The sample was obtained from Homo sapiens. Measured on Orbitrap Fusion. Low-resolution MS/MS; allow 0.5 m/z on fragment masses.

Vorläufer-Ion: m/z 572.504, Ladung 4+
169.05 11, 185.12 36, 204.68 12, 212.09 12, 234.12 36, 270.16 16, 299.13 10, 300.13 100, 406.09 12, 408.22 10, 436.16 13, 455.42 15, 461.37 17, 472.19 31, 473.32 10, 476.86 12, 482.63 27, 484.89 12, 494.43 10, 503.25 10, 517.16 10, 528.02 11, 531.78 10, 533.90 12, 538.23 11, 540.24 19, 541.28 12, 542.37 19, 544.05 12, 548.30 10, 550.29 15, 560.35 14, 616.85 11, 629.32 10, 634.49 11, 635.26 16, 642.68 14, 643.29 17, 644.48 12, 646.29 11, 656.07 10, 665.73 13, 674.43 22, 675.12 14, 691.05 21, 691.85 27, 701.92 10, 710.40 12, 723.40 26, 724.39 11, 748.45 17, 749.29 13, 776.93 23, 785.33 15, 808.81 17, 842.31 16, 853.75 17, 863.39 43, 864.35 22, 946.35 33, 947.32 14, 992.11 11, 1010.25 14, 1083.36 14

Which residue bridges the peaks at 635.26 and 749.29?
The spacing of 114.03 matches asparagine (N), whose residue mass is 114.04.

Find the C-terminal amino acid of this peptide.
Arginine, symbol R.

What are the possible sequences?
APK(+8.01)PDGPGGGPGGSHM(+15.99)GGNYGDDR(+10.01)
ID confidence: secure, 99%
Not ruled out: none in contention

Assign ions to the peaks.
y2 = 300.13; y8 = 863.39; y1 = 185.12; y4 = 472.19; y14(2+) = 723.40; y8 13C = 864.35; y17(2+) = 808.81; b10 = 842.31; y5 = 635.26; b9 = 785.33; y9 = 1010.25; y6 = 749.29; b8-H2O = 710.40; y12(2+) = 646.29; y21(2+) = 992.11; b2 = 169.05; y4 13C = 473.32

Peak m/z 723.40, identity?
It is y14(2+) at m/z 723.40: the last 14 residues (PGGSHMGGNYGDDR), charge 2+.